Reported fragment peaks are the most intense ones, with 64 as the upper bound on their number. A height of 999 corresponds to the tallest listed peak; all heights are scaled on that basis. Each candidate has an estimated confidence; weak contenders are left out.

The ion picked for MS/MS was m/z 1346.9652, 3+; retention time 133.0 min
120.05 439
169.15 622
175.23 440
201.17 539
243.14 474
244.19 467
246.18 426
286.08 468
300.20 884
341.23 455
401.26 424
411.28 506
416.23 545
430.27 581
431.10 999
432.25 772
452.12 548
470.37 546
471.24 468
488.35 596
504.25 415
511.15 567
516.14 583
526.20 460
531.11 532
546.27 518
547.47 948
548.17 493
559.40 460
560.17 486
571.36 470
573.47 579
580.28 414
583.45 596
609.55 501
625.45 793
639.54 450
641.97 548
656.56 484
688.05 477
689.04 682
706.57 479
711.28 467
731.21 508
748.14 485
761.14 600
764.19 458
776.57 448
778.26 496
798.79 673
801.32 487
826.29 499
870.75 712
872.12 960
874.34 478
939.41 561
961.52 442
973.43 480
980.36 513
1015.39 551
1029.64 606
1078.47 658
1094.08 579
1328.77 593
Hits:
  APMMQTADGQIEESYSISAGLDFPSVGPQHAYLN(deam)SIGR (prob. 0.30)
  APMMQTADGQIEESYSISAGLDFPSVGPQ(deam)HAYLNSIGR (prob. 0.20)
  APMMQ(deam)TADGQIEESYSISAGLDFPSVGPQHAYLNSIGR (prob. 0.05)
Positional isomers that this scan does not fully resolve.
Observed mass: 4037.874 Da
Peak assignments under the best match: F immonium (120.05); b2 (169.15); y1 (175.23); b3 (300.20); y4 (432.25); y5 (547.47); y19^2+ (1015.39); y21^2+ (1094.08)

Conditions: The biological material was derived from Salmonella phage SPN3US. The sample: material: cells; medium: M9CA medium with glucose. Proteins were cut into peptides with trypsin. The instrument used was Orbitrap Fusion Lumos. Fragments were measured at unit resolution, so match them within 0.5 m/z.